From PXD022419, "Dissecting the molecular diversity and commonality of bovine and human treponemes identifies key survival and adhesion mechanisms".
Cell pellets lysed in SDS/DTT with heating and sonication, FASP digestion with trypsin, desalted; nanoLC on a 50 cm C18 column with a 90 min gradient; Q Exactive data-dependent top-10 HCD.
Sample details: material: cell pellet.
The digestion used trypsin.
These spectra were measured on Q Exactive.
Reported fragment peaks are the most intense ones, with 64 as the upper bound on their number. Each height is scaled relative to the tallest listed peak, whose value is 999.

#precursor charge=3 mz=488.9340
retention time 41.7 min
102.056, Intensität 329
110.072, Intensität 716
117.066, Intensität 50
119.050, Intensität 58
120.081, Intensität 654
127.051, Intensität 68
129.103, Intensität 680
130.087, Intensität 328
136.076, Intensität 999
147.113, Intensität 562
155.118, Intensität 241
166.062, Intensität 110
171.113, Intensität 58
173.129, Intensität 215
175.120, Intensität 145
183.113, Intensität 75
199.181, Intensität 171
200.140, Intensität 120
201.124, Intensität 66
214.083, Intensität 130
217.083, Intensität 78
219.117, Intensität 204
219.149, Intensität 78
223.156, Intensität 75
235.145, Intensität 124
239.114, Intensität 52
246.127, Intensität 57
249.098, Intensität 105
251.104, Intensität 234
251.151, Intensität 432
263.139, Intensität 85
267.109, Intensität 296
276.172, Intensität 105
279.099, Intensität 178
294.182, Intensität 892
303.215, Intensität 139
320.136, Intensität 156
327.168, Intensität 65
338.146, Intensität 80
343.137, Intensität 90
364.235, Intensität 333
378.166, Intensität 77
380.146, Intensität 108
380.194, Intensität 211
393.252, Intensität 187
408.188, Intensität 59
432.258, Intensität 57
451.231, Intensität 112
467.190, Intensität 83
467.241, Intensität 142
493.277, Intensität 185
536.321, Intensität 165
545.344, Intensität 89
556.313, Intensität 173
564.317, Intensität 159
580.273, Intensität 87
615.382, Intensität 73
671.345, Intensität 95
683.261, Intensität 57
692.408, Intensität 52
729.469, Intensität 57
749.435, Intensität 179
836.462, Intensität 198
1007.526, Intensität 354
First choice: GSSIIGNSGFLEKR
Estimated probability: 99%
Calculated monoisotopic mass: 1463.7732 Da
Precursor error: +4.7 ppm
Matched intensity: 21%
Backbone bonds with an ion: 8 of 13
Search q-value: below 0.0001
Neutral mass: 1463.780 Da
What each peak is: 120.081 is F immonium, 1007.526 is y9, 102.056 is E immonium, 836.462 is y7, 749.435 is y6, 175.120 is y1, 467.241 is y8-NH3^2, 303.215 is y2, 214.083 is b3-H2O, 545.344 is y4, 127.051 is b2-H2O, 327.168 is b4-H2O, 432.258 is y3, 692.408 is y5, 117.066 is a2
Another precursor seems to contribute: ILHEAETDYVFK (3+, m/z 488.92): 147.113 is y1, 294.182 is y2, 364.235 is b3, 393.252 is y3, 493.277 is b4, 556.313 is y4, 564.317 is b5, 671.345 is y5